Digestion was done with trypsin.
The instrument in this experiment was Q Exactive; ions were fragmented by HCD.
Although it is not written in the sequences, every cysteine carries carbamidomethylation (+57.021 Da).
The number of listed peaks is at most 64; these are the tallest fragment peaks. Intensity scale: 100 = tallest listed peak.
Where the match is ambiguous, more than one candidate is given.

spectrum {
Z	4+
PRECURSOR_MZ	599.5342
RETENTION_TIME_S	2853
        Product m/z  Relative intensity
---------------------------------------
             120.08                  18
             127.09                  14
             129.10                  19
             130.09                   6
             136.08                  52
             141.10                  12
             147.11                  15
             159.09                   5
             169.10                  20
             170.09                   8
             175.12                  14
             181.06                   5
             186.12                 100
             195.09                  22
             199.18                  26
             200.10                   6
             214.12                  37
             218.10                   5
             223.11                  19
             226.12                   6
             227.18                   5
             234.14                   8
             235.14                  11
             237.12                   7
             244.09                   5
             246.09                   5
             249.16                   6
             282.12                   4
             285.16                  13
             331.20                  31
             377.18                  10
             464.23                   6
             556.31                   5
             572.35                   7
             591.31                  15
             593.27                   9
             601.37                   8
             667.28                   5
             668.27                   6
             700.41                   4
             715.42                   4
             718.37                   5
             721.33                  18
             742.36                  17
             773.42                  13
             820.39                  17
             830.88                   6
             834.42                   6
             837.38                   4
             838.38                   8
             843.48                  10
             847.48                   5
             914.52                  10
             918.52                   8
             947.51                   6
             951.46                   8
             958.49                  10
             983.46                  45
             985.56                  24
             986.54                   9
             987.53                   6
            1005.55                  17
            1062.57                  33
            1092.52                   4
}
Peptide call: IIQDTYGGMGNHGGGAFSGKDPSK with an M+1 precursor
How sure: probable
Other possibilities: -
Modifications: none
Elemental formula: C102H156N30O35S
Share of listed intensity explained: 23%
Precursor neutral mass: 2394.108 Da (M+1 peak)
Residues the ladder does not order: Q3-Y6, G7-F17, S18-D21
Peak labels: 136.08 [Y immonium] | 331.20 [y3] | 199.18 [a2] | 129.10 [y1-H2O] | 120.08 [F immonium] | 147.11 [y1] | 234.14 [y2] | 830.88 [y18++] | 130.09 [y1-NH3] | 227.18 [b2] | 556.31 [y5-H2O] | 246.09 [internal GGM] | 718.37 [y7]